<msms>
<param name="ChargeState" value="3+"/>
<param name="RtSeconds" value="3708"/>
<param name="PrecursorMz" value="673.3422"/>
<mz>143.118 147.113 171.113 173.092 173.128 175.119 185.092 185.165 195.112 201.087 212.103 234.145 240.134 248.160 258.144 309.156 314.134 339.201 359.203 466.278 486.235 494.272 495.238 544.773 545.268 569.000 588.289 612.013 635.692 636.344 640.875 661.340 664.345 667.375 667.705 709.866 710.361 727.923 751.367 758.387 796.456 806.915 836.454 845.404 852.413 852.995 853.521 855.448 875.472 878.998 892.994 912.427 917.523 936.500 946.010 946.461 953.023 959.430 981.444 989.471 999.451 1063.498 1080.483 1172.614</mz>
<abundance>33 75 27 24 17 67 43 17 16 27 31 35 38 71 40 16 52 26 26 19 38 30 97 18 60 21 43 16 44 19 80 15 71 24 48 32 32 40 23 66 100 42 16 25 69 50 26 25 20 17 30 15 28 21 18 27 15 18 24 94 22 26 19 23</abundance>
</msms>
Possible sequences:
* GGPPPPPPPPHN(deam)SGPPPPPAR, probability 0.85
* other, probability 0.15
Mods: deamidation on N12
Monoisotopic mass: 2017.0170 Da
Mass error: -6.1 ppm
Explained intensity: 14%
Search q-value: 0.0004
Protein: Actin nucleation-promoting factor WASL (WASL, O00401)
Location: 285-305
Organism: Homo sapiens
Precursor neutral mass: 2017.005 Da
Stretches of unproven order: G1-P3, P9-N12, S13-A20
Fragment annotation: 175.119 (y1 +R), 875.472 (y9), 661.340 (y13++), 709.866 (y14++ +P), 758.387 (y15++ +P), 806.915 (y16++ +P), 855.448 (y17++ +P), 212.103 (b3 +GGP), 309.156 (b4 +P)

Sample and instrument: Species listed for the study: Homo sapiens and Mus musculus. The sample was digested using trypsin. Source instrument: Q Exactive.